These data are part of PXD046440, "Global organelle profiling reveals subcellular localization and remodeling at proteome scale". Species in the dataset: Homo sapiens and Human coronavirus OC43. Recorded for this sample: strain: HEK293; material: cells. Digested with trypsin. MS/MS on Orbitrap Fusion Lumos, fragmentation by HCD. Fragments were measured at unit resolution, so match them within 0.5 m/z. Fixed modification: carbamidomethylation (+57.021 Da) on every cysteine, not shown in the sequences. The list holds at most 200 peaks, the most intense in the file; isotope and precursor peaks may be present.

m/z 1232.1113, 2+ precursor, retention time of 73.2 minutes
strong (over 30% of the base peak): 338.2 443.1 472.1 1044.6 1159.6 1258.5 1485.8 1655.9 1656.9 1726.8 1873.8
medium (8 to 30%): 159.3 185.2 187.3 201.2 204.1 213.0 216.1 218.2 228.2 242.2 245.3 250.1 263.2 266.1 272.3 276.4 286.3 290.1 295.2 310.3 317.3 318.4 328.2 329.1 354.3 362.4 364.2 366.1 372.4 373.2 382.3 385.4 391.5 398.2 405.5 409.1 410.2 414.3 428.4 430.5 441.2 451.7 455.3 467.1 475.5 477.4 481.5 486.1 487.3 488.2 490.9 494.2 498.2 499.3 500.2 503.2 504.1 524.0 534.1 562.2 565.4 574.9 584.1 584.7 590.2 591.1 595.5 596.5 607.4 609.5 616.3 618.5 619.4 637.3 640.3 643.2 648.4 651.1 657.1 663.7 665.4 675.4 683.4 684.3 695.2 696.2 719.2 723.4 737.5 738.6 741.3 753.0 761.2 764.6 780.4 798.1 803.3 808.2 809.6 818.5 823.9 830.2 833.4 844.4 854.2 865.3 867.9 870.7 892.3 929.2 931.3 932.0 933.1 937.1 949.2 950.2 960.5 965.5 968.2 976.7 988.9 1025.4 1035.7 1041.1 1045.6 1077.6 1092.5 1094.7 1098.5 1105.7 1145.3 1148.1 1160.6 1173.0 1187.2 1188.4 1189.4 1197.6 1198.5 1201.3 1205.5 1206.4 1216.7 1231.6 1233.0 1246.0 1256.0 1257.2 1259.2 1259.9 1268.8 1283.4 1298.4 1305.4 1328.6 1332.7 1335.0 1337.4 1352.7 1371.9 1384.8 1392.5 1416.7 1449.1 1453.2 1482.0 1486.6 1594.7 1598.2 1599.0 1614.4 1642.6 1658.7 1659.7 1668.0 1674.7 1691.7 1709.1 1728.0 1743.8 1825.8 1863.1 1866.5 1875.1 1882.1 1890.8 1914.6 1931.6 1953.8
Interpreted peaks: 338.2 y2 +YR; 584.1 y4 +MD; 683.4 y5 +V; 830.2 y6 +F; 931.3 y7 +T; 1044.6 y8 +I; 1159.6 y9 +D; 1258.5 y10 +V; 1371.9 y11 +I; 1485.8 y12 +N; 1655.9 y14 +GL; 1726.8 y15 +A; 1873.8 y16 +F; 328.2 b3 +DIV; 443.1 b4 +D; 590.2 b5 +F; 737.5 b6 +F; 808.2 b7 +A; 865.3 b8 +G; 1092.5 b10 +LN; 1205.5 b11 +I; 719.2 b6-H2O; 960.5 b9-H2O; 201.2 a2; 780.4 a7; 591.1 b5+i; 1045.6 y8+i; 1160.6 y9+i; 1206.4 b11+i; 1656.9 y14+i
Match: DIVDFFAGLNIVDITFVMDYR (0.99)
PTMs: none; Theoretical neutral mass: 2462.2192 Da; Precursor error: -4.5 ppm; From protein: G-rich sequence factor 1 (GRSF1, Q12849); Location: 265-285; Taxon: Homo sapiens; Measured neutral mass: 2462.208 Da